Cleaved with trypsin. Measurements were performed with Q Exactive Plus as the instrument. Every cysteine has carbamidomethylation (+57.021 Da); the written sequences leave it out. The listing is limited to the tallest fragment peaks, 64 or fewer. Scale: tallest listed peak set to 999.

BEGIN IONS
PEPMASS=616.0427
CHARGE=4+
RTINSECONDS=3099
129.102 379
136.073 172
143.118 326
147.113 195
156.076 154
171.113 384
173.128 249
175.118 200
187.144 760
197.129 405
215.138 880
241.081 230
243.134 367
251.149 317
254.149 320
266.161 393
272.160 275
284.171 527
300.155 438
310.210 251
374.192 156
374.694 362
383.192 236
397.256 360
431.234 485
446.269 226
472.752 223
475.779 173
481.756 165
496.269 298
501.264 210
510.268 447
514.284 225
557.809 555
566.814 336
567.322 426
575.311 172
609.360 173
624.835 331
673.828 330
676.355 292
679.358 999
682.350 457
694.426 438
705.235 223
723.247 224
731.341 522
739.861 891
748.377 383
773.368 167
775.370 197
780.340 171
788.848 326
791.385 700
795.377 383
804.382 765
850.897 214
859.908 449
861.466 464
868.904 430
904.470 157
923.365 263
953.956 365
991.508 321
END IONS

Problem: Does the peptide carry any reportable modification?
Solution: Affirmative: phosphorylation on S15.

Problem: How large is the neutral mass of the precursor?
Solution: The neutral mass is 2460.142 Da, from (m/z − 1.00728) × 4.

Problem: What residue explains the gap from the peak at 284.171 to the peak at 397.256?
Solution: They sit 113.085 apart, and that matches leucine or isoleucine (L/I) (residue mass 113.084).

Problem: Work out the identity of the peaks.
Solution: y1-H2O+ (129.102), internal GL-CO (143.118), y1+ (147.113), internal GL (171.113), a2+ (187.144), b2-H2O+ (197.129), b2+ (215.138), internal LE (243.134), internal LH (251.149), y2-H2O+ (266.161), y2+ (284.171), internal LEG (300.155), b3-H2O+ (310.210), y3+ (397.256), b5-H2O+ (496.269), b5+ (514.284), y10-H3PO4++ (567.322), b6-H2O+ (609.360), y11-H3PO4++ (624.835), y11++ (673.828), y12-H3PO4++ (682.350), y6+ (694.426), y12++ (731.341), y13-H3PO4++ (739.861), y13-NH3++ (780.340), y13++ (788.848), y14-H3PO4++ (804.382), y15-H3PO4++ (868.904), y17-H3PO4++ (953.956)

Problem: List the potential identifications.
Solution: LTLEGLEEDDDDRVS[+79.9663]PTVLHK
Est. probability: 0.99

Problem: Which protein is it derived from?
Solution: Glycerophosphocholine phosphodiesterase GPCPD1 (GPCPD1, Q9NPB8), residues 161 to 181.

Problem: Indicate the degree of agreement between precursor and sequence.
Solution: By calculation the m/z is 616.0428, which means an error of -0.2 ppm.